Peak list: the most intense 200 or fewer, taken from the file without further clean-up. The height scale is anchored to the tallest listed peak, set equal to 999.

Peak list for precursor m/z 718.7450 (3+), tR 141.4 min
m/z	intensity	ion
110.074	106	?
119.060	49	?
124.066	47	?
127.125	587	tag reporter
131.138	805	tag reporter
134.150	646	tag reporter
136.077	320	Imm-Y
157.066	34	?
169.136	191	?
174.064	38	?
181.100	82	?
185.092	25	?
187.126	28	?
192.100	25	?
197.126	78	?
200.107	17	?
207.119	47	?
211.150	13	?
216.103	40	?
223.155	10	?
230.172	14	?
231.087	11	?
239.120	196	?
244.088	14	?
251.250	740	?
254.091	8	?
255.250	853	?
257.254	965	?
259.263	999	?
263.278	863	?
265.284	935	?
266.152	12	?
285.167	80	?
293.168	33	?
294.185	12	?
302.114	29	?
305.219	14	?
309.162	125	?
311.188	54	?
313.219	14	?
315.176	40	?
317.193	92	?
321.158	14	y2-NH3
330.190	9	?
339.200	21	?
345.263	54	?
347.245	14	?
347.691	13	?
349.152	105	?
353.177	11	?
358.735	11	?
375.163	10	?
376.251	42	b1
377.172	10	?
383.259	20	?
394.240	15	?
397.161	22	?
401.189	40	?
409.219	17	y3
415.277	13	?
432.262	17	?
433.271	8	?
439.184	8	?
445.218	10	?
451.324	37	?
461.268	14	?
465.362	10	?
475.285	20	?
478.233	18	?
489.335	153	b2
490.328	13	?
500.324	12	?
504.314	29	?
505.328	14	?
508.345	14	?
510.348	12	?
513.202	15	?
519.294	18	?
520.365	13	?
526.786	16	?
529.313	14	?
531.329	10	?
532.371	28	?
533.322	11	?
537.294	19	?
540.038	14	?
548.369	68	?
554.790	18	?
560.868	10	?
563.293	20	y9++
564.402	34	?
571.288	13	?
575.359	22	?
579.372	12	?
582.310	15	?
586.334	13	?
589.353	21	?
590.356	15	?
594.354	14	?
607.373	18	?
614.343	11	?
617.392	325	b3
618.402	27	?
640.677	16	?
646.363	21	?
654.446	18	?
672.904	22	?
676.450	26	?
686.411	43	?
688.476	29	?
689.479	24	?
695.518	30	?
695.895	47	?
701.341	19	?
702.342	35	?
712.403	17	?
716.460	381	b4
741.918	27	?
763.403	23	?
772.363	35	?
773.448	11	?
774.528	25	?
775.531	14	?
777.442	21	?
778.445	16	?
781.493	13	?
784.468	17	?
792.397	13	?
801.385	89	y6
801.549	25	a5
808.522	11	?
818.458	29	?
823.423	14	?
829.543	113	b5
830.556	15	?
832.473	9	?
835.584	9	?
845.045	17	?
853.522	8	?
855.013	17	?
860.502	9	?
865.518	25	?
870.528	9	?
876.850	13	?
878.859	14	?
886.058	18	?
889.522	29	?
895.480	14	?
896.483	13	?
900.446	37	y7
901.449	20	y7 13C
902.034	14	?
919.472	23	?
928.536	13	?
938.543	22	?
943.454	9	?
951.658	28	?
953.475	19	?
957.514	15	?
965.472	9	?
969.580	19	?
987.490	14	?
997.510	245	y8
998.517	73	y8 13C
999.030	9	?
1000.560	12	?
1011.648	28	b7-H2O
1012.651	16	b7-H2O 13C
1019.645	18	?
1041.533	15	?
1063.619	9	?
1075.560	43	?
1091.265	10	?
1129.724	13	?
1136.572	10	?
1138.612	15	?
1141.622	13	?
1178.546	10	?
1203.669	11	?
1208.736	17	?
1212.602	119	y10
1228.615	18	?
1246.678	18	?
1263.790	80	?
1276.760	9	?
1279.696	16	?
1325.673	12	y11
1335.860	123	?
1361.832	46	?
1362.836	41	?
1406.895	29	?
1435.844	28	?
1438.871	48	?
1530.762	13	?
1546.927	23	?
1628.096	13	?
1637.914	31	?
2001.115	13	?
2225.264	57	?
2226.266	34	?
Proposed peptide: (+304.21)-ALQVILSQPVTYQAYR, 0.99
Precursor error: -1.7 ppm | Explained intensity: 29% | Measured neutral mass: 2153.213 Da | Stretches of unproven order: T11-Q13, A14-R16

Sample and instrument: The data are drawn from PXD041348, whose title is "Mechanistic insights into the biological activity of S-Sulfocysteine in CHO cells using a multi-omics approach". The sample originates from Cricetulus griseus. Cleaved with trypsin. The data come from timsTOF Pro.